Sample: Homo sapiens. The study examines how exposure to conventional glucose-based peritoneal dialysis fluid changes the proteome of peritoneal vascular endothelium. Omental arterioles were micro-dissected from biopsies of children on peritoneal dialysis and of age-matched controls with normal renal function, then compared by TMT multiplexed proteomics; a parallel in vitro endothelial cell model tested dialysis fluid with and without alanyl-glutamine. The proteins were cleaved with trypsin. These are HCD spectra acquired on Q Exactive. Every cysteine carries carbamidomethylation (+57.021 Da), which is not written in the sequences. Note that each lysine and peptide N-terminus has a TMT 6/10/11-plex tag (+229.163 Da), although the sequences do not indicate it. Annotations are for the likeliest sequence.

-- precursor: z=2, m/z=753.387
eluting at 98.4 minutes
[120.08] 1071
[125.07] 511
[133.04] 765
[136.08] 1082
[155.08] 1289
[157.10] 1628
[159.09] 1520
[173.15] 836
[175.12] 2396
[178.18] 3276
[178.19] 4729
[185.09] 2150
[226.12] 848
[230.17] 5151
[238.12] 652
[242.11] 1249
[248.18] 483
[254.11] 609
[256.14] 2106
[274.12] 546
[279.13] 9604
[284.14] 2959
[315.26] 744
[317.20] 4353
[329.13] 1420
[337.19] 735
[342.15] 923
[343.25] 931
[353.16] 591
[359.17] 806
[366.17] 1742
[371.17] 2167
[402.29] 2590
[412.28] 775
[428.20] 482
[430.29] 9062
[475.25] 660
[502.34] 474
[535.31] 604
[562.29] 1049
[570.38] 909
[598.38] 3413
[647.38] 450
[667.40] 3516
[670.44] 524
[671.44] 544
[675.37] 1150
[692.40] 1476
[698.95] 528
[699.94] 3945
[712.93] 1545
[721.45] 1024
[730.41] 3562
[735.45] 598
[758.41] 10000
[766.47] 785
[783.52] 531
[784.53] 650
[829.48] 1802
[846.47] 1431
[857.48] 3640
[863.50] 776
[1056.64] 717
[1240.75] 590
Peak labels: 279.13 -> y2 | 366.17 -> y3 | 317.20 -> b1 | 430.29 -> b2 | 598.38 -> b4 | 758.41 -> b5 | 857.48 -> b6 | 412.28 -> b2-H2O | 402.29 -> a2 | 570.38 -> a4 | 730.41 -> a5 | 829.48 -> a6 | 329.13 -> int. PAC | 353.16 -> int. PWS-H2O | 371.17 -> int. PWS | 428.20 -> int. PACV | 133.04 -> imm(C(cam)) | 136.08 -> imm(Y) | 159.09 -> imm(W) | 230.17 -> intact tag
Likeliest peptide: SIPACVPWSPY
Confidence in the match: secure
Chemical formula: C68[13C]4H105N14[15N]O18S
Explained intensity: 54%
Backbone bonds with an ion: 7 of 10
Neutral mass: 1504.759 Da
Residues the ladder does not order: P3-A4, P7-W8, P10-Y11